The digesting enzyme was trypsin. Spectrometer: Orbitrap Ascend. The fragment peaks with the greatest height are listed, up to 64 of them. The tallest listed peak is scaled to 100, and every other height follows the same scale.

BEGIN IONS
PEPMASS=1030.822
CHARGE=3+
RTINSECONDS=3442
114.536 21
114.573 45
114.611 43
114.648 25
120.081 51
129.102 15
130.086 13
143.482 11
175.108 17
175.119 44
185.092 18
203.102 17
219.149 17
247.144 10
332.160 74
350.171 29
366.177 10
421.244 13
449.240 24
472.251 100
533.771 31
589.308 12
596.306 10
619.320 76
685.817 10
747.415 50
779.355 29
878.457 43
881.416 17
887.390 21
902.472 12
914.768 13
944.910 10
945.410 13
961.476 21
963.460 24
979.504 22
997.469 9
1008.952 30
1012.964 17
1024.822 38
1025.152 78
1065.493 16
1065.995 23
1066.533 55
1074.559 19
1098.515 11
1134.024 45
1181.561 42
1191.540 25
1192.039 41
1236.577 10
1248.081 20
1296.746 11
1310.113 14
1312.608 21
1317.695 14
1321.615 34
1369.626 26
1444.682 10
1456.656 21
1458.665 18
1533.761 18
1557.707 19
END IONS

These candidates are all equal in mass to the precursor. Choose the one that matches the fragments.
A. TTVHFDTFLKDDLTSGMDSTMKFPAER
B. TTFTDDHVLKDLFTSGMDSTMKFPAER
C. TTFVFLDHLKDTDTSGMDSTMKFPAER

Option C, TTFVFLDHLKDTDTSGMDSTMKFPAER. Compare the matched b and y ions: 21 for A, 22 for B and 35 for C.

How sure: very high
Assignments:
| m/z | ion |
|---|---|
| 120.08 | imm. F |
| 175.11 | a(2) |
| 175.12 | y(1) |
| 185.09 | b(2)-H2O |
| 203.10 | b(2) |
| 219.15 | int. FV-CO |
| 247.14 | int. FV |
| 332.16 | b(3)-H2O |
| 350.17 | b(3) |
| 366.18 | int. LDH |
| 421.24 | a(4) |
| 449.24 | b(4) |
| 472.25 | y(4) |
| 533.77 | y(9)++ |
| 596.31 | b(5) |
| 619.32 | y(5) |
| 747.42 | y(6) |
| 779.36 | y(14)++ |
| 878.46 | y(7) |
| 881.42 | b(16)-NH3++ |
| 887.39 | y(16)++ |
| 944.91 | y(17)++ |
| 945.41 | y(17)++ isotope |
| 961.48 | b(8) |
| 963.46 | y(25)+++ |
| 979.50 | y(8) |
| 1008.95 | y(18)++ |
| 1012.96 | b(18)++ |
| 1024.82 | precursor-H2O+++ |
| 1025.15 | precursor-NH3+++ |
| 1065.49 | y(19)++ |
| 1066.00 | y(19)++ isotope |
| 1066.53 | y(9) |
| 1074.56 | b(9) |
| 1134.02 | y(20)++ |
| 1181.56 | y(10) |
| 1191.54 | y(21)++ |
| 1192.04 | y(21)++ isotope |
| 1236.58 | b(22)++ |
| 1248.08 | y(22)++ |
| 1310.11 | b(23)++ |
| 1312.61 | y(11) |
| 1317.70 | b(11) |
| 1321.62 | y(23)++ |
| 1369.63 | y(12) |
| 1444.68 | y(25)++ |
| 1456.66 | y(13) |
| 1458.67 | b(26)++ |
| 1533.76 | b(13) |
| 1557.71 | y(14) |